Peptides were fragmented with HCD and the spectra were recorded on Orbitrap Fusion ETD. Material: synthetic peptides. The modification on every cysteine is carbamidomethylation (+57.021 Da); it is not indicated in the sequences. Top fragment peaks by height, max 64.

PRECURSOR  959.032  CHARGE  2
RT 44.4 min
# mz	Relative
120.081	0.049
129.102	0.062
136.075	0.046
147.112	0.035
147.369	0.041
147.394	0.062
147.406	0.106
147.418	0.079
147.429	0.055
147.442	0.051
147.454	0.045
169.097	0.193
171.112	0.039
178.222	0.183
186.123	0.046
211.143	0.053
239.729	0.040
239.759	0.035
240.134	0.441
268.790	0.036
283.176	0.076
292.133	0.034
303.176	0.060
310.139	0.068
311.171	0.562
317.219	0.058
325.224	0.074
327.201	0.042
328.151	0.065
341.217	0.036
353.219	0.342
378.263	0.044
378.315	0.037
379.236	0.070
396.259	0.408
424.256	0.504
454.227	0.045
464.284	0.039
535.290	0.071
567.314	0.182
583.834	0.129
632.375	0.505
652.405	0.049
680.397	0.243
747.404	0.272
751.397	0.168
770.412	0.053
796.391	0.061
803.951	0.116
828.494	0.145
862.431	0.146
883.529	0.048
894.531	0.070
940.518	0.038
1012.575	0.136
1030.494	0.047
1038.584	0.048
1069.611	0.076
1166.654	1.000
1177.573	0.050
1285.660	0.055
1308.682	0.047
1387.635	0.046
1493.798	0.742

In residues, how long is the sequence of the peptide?
It contains 20 residues.

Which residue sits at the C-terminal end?
That is lysine (K).

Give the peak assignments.
147.112 (y1 +K), 317.219 (y3 +LG), 464.284 (y4 +F), 632.375 (y6 +PA), 828.494 (y8 +PV), 1012.575 (y10 +PS), 1069.611 (y11 +G), 1166.654 (y12 +P), 583.834 (y12^2), 1493.798 (y15 +PTE), 747.404 (y15^2), 803.951 (y16^2 +L), 169.097 (b2 +AP), 240.134 (b3 +A), 311.171 (b4 +A), 424.256 (b5 +L), 751.397 (b8 +PTE), 1285.660 (b14), 129.102 (y1-H2O), 186.123 (y2-H2O), 283.176 (a4), 396.259 (a5), 171.112 (internal LG), 211.143 (internal LP), 310.139 (internal PTE-H2O), 328.151 (internal PTE), 353.219 (internal PAAL), 535.290 (internal PGPSPV), 120.081 (immonium F)

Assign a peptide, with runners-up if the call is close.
{"APAALPTEPGPSPVPAFLGK": "confident, 99%"}

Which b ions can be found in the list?
b2, b3, b4, b5, b8 and b14.

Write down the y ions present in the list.
y1, y3, y4, y6, y8, y10, y11, y12, y15 and y16.

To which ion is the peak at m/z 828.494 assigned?
That's y8 at m/z 828.494, in other words the last 8 residues (PVPAFLGK), charge 1+.